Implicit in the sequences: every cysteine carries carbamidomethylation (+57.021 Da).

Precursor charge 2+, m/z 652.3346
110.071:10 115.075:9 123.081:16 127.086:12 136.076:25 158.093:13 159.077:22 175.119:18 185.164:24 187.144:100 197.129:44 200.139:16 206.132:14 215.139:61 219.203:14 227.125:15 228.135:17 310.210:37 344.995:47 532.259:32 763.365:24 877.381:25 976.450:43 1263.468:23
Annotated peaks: 175.119 (y1), 532.259 (y4), 877.381 (y7), 976.450 (y8), 215.139 (b2), 158.093 (y1-NH3), 197.129 (b2-H2O), 310.210 (b3-H2O), 187.144 (a2), 110.071 (immonium H), 136.076 (immonium Y)
Putative peptide: ITIVDTEHYGR
Reliability: very strong
Runners-up: -
Modified residues: none; Elemental formula: C57H90N16O19; Calculated mass: 1302.6568 Da; Matched intensity: 62%; Taxon: Synechococcus elongatus; Measured neutral mass: 1302.655 Da

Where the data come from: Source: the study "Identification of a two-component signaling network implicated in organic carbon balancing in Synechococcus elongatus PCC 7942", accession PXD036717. The sample was obtained from Synechococcus elongatus PCC 7942 = FACHB-805. Recorded for this sample: strain: PCC 7942; material: cells; genotype: sucrose export strain (CscB-SPS); extract: streptavidin-enriched biotinylated proteins; comparison: ManS-APEX2 bait versus parent strain without fusion. The sample was digested using trypsin. Acquired on Q Exactive. Charge deconvolution was applied to those fragments whose charge was readable.